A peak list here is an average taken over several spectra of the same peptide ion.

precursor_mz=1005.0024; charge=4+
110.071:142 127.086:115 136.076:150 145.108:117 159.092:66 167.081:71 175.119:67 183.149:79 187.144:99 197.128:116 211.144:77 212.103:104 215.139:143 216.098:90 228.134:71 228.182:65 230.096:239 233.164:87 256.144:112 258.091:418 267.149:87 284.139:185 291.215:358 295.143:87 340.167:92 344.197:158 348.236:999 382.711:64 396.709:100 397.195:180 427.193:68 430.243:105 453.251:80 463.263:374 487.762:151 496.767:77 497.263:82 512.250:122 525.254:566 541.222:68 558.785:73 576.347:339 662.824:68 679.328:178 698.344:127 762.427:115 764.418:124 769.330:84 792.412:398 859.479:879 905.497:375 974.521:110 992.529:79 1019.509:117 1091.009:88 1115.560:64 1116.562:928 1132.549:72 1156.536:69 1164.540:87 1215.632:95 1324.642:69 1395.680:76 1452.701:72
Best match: (+144.10)-HDQPGLLSM(+15.99)ANAGPNTNSSQFFITLVPC(+57.02)PWLDGK(+144.10) [secure]
Elemental formula: C173[13C]6H274N46[15N]2O53S2 | Cleavages seen: 20 of 33
Fragment annotation:
110.071 142 immonium H
127.086 115 ?
136.076 150 ?
145.108 117 cleaved tag
159.092 66 immonium W
167.081 71 ?
175.119 67 ?
183.149 79 ?
187.144 99 int IT-CO
197.128 116 int VP
211.144 77 ?
212.103 104 int PN
215.139 143 int IT
216.098 90 int NT
228.134 71 ?
228.182 65 ?
230.096 239 int PC(+57.02)-CO
233.164 87 ?
256.144 112 int PW-CO
258.091 418 int PC(+57.02)
267.149 87 int FF-CO
284.139 185 int PW
291.215 358 y_1
295.143 87 int FF
340.167 92 b_5++
344.197 158 ?
348.236 999 y_2
382.711 64 ?
396.709 100 b_6++
397.195 180 b_2
427.193 68 int PNTN
430.243 105 y_6++
453.251 80 b_7++
463.263 374 y_3
487.762 151 b_8-H2O++
496.767 77 b_8++
497.263 82 a_3
512.250 122 int PWLD
525.254 566 b_3
541.222 68 int PC(+57.02)PW
558.785 73 y_8++
576.347 339 y_4
662.824 68 b_11++
679.328 178 b_5
698.344 127 b_12++
762.427 115 y_5
764.418 124 a_6
769.330 84 int PC(+57.02)PWLD
792.412 398 b_6
859.479 879 y_6
905.497 375 b_7
974.521 110 b_8-H2O
992.529 79 b_8
1019.509 117 y_7
1091.009 88 b_20++
1115.560 64 ?
1116.562 928 y_8
1132.549 72 ?
1156.536 69 ?
1164.540 87 b_21++
1215.632 95 y_9
1324.642 69 b_11
1395.680 76 b_12
1452.701 72 b_13

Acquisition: The sample derives from Plasmodium falciparum. The data were collected using HCD fragmentation.